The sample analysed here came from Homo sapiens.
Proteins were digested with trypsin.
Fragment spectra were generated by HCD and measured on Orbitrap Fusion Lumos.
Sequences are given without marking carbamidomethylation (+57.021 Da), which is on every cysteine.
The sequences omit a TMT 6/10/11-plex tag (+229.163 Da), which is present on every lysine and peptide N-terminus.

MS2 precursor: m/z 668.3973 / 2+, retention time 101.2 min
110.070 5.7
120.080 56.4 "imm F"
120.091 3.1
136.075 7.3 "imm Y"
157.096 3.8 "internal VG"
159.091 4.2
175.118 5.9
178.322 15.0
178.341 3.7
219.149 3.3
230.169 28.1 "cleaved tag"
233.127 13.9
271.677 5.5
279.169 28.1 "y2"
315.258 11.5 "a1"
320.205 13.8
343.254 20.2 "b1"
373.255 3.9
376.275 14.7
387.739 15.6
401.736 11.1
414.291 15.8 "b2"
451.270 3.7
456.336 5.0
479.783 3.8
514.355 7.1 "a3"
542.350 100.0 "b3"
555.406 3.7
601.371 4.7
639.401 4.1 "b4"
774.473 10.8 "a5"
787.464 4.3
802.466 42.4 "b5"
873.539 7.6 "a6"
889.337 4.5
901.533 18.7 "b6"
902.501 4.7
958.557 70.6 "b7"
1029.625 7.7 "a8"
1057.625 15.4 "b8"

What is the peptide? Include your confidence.
LAQPYVGVFL (0.99)

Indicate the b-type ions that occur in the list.
b1, b2, b3, b4, b5, b6, b7 and b8.

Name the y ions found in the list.
y2.

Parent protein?
Lon protease homolog, mitochondrial (LONP1, P36776), residues 159 to 168.